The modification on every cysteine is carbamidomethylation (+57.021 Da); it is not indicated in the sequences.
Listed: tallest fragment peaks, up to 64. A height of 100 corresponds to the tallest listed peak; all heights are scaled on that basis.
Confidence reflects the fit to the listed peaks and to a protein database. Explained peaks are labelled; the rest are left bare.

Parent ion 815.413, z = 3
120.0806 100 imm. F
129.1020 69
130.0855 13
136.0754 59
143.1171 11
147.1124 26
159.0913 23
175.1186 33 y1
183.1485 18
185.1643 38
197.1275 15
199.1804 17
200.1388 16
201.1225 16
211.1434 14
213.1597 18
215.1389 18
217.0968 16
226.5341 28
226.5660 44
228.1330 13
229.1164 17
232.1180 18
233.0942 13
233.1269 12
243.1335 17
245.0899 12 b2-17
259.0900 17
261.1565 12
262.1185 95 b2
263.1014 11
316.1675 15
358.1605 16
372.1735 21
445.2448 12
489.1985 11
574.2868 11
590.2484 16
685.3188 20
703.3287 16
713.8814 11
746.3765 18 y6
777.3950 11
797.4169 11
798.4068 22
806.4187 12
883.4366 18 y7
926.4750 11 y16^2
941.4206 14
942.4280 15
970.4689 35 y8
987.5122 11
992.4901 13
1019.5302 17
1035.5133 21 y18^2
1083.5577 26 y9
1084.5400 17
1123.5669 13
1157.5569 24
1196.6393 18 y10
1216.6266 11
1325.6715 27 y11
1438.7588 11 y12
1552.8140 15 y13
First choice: FNISMDALNIEILSHSEQLNR
Posterior probability: 0.99
Formula: C105H170N30O35S; Monoisotopic mass: 2443.2166 Da; Protein match: Family 31 glycosyl hydrolase, alpha-glucosidase (Ferpe_1231, H9UCS6); Protein positions: 84-104; Organism: Fervidobacterium pennivorans; Order taken from the database: F1-N2, S4-M5, D6-L8, S16-N20

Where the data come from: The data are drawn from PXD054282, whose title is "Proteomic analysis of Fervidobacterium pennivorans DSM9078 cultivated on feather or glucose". Taxonomy: Fervidobacterium pennivorans DSM 9078. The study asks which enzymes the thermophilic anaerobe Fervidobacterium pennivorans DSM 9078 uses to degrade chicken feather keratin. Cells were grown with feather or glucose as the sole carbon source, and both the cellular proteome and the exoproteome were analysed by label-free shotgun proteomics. Sample conditions: strain: DSM 9078; genome: CP003260. Protease for the digest: trypsin. Instrument for these spectra: Orbitrap Exploris 480.